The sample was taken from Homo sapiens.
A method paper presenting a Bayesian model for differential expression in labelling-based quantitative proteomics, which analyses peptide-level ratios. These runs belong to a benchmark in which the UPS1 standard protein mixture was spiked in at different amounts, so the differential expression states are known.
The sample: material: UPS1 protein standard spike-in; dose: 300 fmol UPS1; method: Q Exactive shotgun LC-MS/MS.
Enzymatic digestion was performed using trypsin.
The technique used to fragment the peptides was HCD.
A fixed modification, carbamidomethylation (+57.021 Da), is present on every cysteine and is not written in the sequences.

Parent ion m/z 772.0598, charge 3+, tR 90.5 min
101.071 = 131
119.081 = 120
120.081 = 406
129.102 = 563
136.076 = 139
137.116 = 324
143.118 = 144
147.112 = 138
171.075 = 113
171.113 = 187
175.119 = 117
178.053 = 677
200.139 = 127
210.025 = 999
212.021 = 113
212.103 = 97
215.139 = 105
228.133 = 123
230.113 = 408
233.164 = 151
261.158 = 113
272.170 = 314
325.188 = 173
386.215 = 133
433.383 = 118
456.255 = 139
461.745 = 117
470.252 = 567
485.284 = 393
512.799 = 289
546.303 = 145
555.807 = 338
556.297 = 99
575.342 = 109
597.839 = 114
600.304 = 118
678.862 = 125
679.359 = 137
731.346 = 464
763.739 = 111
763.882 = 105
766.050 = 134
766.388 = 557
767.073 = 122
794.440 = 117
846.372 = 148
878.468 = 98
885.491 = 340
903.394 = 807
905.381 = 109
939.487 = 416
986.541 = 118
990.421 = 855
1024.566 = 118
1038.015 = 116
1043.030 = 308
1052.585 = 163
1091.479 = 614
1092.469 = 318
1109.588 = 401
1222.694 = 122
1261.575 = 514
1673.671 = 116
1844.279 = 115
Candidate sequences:
* TQTQRPNLIGLTSGDMDVNPR with an M+1 precursor [90%]
Bond coverage: 14 of 20 | Protein match: RNA-binding protein 27 (RBM27, Q9P2N5) | Position in protein: 511-531 | Protein's organism: Homo sapiens | Observed mass: 2313.158 Da (M+1 peak)
Ion assignments: 175.12 is y1, 272.17 is y2, 386.22 is y3, 485.28 is y4, 600.30 is y5, 731.35 is y6, 846.37 is y7, 903.39 is y8, 990.42 is y9, 1091.48 is y10, 1261.58 is y12, 230.11 is b2, 939.49 is b8, 470.25 is b8(2+), 1052.59 is b9, 1109.59 is b10, 1222.69 is b11, 212.10 is b2-18, 461.75 is b8-17(2+), 546.30 is b10-18(2+), 766.05 is precursor-17(3+), 143.12 is internal IG-28, 171.11 is internal IG, 200.14 is internal NL-28, 215.14 is internal LT, 228.13 is internal NL, 325.19 is internal PNL, 101.07 is immonium Q, 766.39 is precursor-17(3+) iso1